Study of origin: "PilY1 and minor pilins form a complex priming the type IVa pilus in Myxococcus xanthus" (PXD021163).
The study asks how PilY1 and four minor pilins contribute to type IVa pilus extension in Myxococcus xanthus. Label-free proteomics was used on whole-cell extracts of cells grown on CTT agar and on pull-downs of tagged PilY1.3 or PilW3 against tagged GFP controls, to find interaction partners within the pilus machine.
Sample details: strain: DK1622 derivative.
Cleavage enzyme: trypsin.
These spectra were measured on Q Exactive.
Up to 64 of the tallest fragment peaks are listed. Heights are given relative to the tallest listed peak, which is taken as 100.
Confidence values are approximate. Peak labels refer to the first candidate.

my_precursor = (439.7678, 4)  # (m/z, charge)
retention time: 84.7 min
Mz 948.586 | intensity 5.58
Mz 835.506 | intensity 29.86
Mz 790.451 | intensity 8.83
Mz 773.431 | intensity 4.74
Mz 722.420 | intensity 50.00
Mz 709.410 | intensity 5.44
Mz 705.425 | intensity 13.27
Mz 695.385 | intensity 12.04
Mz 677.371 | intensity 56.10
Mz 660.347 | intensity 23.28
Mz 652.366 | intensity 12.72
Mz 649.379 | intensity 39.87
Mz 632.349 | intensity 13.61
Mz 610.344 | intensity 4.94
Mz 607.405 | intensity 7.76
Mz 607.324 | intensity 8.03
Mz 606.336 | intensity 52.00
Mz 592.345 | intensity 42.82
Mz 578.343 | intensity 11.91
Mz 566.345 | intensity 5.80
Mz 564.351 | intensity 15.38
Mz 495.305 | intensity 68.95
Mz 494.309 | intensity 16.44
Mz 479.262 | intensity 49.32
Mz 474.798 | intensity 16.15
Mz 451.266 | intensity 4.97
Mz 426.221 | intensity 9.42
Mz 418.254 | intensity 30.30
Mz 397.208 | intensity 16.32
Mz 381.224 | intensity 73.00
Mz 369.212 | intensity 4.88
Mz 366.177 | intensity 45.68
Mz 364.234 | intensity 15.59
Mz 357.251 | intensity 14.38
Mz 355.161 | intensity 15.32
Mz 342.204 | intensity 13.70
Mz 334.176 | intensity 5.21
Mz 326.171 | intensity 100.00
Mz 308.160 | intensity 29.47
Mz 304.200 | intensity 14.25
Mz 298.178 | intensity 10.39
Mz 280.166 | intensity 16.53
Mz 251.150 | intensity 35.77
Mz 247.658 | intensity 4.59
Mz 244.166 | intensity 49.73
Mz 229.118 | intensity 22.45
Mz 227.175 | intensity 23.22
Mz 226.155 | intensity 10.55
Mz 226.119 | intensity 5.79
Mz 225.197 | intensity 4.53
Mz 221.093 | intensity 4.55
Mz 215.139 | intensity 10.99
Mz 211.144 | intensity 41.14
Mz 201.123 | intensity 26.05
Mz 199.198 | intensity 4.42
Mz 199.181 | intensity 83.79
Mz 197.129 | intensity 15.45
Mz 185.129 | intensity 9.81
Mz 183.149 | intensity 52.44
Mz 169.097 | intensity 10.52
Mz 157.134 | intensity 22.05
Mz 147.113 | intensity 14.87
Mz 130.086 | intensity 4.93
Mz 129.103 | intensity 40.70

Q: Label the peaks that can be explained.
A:
y1 +K: 147.113
y2 +P: 244.166
y3 +L: 357.251
y4 +H: 494.309
y4 2+: 247.658
y5 2+ +I: 304.200
y6 +D: 722.420
y7 +L: 835.506
y7 2+: 418.254
y8 +L: 948.586
y8 2+: 474.798
b6: 695.385
y1-H2O: 129.103
y1-NH3: 130.086
y2-H2O: 226.155
b3-H2O: 381.224
b4-NH3: 479.262
b5-H2O: 606.336
b5-NH3: 607.324
b6-H2O: 677.371
b7-H2O: 790.451
a2: 215.139
int(LLD): 342.204
int(IHL): 364.234
int(DIH): 366.177
int(LRPQ): 495.305

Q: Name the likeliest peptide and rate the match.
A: ELRPQAILLDIHLPK - 99%